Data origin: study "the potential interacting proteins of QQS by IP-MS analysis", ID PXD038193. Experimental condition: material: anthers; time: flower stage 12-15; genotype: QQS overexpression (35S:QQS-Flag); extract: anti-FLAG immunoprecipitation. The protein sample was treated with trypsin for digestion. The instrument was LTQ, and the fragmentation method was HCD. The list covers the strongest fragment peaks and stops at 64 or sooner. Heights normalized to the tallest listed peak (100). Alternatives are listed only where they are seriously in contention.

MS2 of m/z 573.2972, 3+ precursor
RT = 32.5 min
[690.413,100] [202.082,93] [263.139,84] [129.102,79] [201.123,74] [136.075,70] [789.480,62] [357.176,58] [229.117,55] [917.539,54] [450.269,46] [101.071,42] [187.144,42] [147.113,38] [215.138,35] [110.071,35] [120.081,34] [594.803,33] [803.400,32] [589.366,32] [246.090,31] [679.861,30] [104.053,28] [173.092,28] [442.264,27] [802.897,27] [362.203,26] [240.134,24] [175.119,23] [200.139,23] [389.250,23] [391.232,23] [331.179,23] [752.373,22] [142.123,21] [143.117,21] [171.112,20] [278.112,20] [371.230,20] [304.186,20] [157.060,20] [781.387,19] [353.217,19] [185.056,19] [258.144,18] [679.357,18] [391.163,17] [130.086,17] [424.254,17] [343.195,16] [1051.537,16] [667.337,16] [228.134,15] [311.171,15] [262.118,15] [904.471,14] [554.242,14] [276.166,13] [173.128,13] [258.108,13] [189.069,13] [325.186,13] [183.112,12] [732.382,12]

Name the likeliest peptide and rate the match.
ITDTVHFINDSISQK
Est. probability: 0.99

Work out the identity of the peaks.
{"101.07": "Q immonium", "110.07": "H immonium", "120.08": "F immonium", "129.10": "y1-H2O+", "130.09": "y1-NH3+", "147.11": "y1+", "173.09": "y3-NH3++", "187.14": "a2+", "215.14": "b2+", "258.14": "y2-NH3+", "362.20": "y3+", "594.80": "y10++", "667.34": "b6+", "752.37": "y13++", "802.90": "y14++", "803.40": "y14++ isotope", "904.47": "y8+", "1051.54": "y9+"}

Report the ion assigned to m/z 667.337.
At m/z 667.337 the ion is b6+, which denotes the first 6 residues (ITDTVH), charge 1+.

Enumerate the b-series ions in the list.
b2 and b6.

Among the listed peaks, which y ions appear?
y1, y3, y8, y9, y10, y13 and y14.